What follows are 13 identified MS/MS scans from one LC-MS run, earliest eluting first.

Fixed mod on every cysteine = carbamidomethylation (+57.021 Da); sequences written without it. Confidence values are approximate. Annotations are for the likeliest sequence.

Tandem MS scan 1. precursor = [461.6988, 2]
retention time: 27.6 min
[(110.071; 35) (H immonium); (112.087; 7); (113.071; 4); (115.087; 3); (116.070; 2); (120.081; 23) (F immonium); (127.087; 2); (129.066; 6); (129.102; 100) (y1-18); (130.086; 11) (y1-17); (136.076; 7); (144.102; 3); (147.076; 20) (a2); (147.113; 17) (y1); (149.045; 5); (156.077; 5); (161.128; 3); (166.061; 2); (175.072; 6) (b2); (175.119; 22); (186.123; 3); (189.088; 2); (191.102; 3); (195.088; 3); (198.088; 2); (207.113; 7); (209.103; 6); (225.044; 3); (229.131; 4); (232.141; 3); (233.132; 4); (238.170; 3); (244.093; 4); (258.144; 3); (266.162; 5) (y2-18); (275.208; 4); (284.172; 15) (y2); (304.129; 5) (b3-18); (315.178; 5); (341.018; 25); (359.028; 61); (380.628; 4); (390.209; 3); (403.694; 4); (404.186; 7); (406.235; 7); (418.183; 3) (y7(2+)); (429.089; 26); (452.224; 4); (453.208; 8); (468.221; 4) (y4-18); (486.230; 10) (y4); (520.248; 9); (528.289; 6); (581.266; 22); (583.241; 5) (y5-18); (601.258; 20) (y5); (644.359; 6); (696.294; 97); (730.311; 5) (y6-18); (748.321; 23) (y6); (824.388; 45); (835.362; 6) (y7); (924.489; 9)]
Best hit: SSFDSDHK
Certainty: very high

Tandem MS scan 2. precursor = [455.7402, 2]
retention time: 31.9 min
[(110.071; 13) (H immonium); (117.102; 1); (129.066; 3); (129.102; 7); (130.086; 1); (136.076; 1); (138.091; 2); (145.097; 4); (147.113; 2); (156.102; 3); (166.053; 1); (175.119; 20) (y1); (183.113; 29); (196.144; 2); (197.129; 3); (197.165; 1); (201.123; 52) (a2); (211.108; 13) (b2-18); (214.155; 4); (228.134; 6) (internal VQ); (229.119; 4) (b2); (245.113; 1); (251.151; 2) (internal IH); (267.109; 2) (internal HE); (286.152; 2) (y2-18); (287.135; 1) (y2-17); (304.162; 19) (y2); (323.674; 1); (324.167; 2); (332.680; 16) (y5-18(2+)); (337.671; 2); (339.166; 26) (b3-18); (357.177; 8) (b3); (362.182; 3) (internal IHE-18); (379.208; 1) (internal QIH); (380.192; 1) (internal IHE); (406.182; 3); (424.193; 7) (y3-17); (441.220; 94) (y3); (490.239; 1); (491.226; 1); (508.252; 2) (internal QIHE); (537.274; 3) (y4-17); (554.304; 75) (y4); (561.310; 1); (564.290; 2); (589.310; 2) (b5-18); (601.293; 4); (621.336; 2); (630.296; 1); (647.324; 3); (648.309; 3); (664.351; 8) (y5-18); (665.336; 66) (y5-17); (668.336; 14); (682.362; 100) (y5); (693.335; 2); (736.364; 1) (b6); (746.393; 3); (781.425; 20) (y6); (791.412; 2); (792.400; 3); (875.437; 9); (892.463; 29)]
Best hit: EVQIHER
Certainty: very high

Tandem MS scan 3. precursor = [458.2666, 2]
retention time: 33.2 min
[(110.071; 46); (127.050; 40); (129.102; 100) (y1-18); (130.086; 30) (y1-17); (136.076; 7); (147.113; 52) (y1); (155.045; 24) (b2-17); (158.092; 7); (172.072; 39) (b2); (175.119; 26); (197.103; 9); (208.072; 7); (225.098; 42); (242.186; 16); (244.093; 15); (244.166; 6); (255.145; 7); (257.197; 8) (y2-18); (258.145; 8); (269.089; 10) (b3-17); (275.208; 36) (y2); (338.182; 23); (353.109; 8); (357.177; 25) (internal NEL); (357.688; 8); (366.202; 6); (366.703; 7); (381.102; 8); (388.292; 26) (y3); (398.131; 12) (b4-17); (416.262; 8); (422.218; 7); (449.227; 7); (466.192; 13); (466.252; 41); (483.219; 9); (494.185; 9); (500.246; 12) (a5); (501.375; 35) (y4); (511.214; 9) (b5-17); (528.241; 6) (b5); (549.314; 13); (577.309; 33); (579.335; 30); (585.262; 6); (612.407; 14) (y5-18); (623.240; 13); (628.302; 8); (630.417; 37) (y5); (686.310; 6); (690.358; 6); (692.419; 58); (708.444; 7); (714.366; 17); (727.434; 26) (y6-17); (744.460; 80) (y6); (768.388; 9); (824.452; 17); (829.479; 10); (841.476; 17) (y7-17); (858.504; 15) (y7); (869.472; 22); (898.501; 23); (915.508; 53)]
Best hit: GNNELLKK
Certainty: very high

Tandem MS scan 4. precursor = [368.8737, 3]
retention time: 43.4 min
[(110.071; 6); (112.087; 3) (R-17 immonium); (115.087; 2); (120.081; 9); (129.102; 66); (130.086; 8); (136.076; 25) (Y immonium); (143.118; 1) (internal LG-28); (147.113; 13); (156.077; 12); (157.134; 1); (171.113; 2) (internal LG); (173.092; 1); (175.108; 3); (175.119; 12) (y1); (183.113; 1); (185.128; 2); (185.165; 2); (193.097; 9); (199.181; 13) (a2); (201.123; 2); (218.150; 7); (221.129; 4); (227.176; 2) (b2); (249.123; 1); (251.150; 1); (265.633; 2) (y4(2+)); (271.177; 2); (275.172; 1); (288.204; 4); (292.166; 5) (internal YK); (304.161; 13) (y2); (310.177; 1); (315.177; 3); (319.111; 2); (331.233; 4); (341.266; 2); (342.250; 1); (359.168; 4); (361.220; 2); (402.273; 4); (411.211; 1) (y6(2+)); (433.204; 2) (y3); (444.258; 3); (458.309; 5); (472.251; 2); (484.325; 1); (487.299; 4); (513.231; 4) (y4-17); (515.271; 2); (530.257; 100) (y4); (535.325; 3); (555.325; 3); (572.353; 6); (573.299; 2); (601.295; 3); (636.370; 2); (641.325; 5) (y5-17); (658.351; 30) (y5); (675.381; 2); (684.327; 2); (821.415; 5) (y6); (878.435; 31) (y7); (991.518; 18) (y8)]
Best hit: ILGYKPEER
Certainty: very high
Another precursor seems to contribute: SDRLETALAK (3+, m/z 368.54): y1 = 147.113, y2 = 218.150, y3 = 331.233, b3 = 359.168, y4 = 402.273, b4 = 472.251, b5 = 601.295

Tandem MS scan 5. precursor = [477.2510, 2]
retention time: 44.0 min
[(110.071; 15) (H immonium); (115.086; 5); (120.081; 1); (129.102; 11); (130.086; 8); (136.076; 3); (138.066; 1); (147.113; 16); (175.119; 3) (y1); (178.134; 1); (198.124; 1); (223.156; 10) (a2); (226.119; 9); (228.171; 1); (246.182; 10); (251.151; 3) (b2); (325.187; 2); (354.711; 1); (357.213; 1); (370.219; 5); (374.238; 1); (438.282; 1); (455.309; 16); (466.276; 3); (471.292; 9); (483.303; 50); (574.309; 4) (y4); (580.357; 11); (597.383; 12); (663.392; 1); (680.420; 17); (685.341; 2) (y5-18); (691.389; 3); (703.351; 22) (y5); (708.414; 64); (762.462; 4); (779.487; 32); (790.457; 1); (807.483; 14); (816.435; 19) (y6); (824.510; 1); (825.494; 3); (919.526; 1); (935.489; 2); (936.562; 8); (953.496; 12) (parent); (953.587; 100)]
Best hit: HIENWVR
Certainty: high
Another precursor seems to contribute: RVNIPQVK (2+, m/z 477.30): y1 = 147.113, y2 = 246.182, b3 = 370.219, y3 = 374.238, y4 = 471.292, b4 = 483.303, b5 = 580.357, b6 = 708.414, b7 = 807.483

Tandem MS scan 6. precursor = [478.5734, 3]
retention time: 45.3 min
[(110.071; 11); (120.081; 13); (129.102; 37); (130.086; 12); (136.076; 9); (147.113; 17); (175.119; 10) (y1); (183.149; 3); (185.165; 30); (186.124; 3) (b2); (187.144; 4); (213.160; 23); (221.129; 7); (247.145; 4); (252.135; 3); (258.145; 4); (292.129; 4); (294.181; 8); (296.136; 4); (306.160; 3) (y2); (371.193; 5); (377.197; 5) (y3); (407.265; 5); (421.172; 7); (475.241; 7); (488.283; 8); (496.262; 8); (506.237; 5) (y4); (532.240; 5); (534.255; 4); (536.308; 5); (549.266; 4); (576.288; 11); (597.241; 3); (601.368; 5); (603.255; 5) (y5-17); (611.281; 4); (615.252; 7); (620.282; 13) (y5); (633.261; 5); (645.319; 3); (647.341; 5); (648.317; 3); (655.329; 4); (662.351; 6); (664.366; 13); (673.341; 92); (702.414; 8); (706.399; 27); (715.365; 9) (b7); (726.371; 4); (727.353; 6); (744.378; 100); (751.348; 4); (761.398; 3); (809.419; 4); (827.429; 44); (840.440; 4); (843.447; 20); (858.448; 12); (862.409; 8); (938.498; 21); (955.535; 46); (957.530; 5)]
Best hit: GKLTEADVNEAMR
Certainty: high
Another precursor seems to contribute: KYQELFK (2+, m/z 478.26): y1 = 147.113, y2 = 294.181, y3 = 407.265, y4 = 536.308, b4 = 549.266, b5 = 662.351, y5 = 664.366, b6 = 809.419, y6 = 827.429

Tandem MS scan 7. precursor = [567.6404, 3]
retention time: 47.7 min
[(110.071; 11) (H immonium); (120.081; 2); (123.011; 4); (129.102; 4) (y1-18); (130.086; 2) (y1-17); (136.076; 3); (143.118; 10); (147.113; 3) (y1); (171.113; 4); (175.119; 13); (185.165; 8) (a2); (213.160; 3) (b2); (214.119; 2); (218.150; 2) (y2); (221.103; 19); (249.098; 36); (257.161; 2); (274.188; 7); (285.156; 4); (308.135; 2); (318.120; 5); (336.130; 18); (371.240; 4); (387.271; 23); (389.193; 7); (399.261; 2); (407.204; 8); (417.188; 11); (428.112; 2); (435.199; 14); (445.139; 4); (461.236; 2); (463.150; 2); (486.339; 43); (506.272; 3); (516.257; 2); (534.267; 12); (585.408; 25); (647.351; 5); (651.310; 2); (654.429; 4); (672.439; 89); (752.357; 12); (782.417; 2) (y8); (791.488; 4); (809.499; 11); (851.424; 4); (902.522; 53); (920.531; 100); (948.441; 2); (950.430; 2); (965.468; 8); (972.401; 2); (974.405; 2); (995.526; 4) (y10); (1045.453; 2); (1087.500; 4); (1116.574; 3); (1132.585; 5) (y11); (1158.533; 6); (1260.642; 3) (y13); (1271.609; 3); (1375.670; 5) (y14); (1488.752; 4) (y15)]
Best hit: VLIDGAHNVDGAHALAK
Certainty: high

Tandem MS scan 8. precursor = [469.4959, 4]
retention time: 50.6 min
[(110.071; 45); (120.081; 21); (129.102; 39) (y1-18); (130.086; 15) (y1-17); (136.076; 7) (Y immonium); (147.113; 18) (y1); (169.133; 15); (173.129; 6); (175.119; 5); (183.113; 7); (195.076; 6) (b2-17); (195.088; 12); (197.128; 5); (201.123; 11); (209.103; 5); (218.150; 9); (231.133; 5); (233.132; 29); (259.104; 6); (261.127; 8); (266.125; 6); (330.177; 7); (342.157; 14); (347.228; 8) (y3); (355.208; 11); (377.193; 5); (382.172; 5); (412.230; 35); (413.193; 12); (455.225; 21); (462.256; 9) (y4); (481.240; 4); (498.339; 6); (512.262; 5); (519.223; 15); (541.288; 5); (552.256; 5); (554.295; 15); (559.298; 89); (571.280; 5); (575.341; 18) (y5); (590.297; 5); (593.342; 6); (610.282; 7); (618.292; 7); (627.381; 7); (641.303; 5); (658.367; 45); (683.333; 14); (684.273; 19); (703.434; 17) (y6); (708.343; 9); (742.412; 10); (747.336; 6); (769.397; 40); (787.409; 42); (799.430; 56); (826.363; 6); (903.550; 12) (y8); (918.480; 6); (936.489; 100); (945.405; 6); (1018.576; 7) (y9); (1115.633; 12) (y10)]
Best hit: NPNYRDPDSIKLDSIK
Certainty: high
Another precursor seems to contribute: M(+15.99)LSGGGVEVFGHAK (3+, m/z 468.90): y2 = 218.150, b2 = 261.127, y3 = 355.208, y4 = 412.230, b6 = 519.223, y5 = 559.298, b7 = 618.292, y6 = 658.367, b8 = 747.336, y7 = 787.409

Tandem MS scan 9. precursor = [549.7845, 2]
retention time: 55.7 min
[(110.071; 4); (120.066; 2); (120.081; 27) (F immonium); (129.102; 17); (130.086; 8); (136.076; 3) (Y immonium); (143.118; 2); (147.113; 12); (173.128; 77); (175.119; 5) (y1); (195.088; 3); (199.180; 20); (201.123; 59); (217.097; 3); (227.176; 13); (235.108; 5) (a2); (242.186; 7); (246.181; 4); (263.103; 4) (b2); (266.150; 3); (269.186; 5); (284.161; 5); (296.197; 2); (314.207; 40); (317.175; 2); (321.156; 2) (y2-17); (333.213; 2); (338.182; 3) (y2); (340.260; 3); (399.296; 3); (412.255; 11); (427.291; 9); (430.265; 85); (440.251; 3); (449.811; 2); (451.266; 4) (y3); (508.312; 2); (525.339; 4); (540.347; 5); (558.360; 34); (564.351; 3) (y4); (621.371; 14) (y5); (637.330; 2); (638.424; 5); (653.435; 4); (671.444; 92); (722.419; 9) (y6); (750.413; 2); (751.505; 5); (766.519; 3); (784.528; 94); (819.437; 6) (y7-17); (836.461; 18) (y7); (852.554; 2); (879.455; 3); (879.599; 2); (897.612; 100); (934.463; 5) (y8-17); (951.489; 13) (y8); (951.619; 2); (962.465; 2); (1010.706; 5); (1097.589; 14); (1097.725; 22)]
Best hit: FDNTGLLYR
Certainty: high
Another precursor seems to contribute: SLLILKPSVK (2+, m/z 549.37): y1 = 147.113, b2 = 201.123, y2 = 246.181, b3 = 314.207, y3 = 333.213, b4 = 427.291, y4 = 430.265, y5 = 558.360, y6 = 671.444, y7 = 784.528, b8 = 852.554, y8 = 897.612, b9 = 951.619

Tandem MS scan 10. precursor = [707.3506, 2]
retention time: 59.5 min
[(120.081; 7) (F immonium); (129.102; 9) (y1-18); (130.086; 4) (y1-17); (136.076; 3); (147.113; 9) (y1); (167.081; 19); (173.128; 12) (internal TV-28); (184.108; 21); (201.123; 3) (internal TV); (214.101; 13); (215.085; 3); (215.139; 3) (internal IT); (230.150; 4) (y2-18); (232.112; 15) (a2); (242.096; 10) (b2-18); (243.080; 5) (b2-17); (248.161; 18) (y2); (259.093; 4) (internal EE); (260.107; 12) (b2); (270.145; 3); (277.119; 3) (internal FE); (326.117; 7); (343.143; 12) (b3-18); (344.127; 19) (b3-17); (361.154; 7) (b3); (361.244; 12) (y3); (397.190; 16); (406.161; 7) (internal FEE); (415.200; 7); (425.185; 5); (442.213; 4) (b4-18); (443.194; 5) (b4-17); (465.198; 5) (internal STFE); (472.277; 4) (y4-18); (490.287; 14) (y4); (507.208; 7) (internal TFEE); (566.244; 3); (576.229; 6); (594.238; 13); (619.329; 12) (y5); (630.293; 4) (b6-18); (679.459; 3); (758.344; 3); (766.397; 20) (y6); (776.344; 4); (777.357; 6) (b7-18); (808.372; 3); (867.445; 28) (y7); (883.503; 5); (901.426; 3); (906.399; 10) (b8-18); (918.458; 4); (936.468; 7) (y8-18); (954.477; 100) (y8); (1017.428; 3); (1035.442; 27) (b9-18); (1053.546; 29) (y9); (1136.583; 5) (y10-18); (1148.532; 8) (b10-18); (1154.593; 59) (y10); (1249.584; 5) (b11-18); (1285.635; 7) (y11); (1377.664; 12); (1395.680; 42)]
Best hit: QMTVSTFEEITK
Certainty: very high

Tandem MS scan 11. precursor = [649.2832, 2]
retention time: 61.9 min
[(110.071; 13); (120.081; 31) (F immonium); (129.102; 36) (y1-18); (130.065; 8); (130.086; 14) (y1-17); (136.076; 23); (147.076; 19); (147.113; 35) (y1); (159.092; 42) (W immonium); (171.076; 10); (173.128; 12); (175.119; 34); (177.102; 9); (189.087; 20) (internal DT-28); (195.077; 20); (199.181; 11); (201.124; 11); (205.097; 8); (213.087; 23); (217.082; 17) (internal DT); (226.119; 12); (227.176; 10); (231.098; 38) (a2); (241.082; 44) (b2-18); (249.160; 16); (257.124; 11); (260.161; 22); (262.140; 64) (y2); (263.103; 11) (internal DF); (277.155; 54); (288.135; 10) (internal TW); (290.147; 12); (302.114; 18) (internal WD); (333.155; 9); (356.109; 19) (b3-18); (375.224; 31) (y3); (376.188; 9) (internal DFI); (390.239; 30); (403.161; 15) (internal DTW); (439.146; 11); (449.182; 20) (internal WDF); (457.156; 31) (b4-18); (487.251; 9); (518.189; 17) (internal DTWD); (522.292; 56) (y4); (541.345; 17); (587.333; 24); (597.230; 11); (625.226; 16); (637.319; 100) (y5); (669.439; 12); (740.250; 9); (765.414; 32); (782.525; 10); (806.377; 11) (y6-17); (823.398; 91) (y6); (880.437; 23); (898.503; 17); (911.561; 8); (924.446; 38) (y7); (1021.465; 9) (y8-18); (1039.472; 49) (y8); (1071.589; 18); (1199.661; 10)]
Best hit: EEDTWDFIDK
Certainty: very high

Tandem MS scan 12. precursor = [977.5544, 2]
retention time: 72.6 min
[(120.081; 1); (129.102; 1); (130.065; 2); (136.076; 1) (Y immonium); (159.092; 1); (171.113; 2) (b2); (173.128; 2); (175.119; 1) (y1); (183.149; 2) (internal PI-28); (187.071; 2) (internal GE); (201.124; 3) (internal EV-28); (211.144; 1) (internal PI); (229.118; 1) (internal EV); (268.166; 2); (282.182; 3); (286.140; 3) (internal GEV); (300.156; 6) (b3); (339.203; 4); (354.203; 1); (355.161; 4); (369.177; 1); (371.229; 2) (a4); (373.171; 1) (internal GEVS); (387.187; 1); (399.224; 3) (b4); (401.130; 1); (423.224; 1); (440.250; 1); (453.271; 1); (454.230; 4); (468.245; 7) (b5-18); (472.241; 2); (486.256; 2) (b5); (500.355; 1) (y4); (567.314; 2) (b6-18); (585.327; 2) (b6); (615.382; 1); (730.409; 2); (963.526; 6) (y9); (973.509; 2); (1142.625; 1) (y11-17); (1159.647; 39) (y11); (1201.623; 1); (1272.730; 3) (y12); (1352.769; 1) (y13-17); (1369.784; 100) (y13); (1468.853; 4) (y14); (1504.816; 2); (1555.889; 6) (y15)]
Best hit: IGEVSVPIPVGGYGEVILR
Certainty: very high

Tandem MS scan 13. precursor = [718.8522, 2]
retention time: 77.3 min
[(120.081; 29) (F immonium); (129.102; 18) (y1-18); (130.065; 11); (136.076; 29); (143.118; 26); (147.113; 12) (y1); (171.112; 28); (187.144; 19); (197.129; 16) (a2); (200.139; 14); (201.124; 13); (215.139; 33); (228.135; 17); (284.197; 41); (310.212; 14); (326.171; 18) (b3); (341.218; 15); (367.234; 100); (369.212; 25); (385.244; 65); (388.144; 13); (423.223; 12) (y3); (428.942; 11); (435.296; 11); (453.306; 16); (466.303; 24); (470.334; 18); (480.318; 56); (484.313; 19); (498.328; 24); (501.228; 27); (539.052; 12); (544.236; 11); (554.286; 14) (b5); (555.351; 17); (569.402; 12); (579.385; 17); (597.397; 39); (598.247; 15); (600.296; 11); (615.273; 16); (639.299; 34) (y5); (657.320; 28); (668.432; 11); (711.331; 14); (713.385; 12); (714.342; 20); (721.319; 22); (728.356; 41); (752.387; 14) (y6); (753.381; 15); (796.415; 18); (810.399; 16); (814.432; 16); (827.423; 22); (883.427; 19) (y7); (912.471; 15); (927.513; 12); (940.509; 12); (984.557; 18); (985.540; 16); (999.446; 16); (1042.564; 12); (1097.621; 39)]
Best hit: (-17.03)-QLTLDMISEFEK
Certainty: high

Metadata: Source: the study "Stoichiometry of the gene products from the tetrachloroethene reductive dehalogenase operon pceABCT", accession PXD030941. enzyme=trypsin. The spectra were recorded on Orbitrap Exploris 480.